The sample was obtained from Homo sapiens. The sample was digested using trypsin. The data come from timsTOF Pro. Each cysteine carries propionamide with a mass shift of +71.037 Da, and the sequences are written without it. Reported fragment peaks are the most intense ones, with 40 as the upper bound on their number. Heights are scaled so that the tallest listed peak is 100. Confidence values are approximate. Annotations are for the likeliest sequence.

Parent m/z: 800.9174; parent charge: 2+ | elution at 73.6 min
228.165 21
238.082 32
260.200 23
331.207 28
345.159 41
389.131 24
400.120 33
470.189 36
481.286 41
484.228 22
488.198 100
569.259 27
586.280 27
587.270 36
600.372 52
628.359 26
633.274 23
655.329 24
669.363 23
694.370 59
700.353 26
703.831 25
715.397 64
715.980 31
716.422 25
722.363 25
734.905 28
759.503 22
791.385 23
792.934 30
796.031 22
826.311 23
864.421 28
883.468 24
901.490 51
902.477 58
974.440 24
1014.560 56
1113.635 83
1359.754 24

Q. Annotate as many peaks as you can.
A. 260.20 (y2), 600.37 (y5), 715.40 (y6), 901.49 (y7), 1014.56 (y8), 1113.64 (y9), 389.13 (b4), 488.20 (b5), 587.27 (b6), 700.35 (b7), 883.47 (y7-H2O), 470.19 (b5-H2O), 569.26 (b6-H2O)

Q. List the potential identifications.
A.
* SDADVVIWDPDKLK - 99%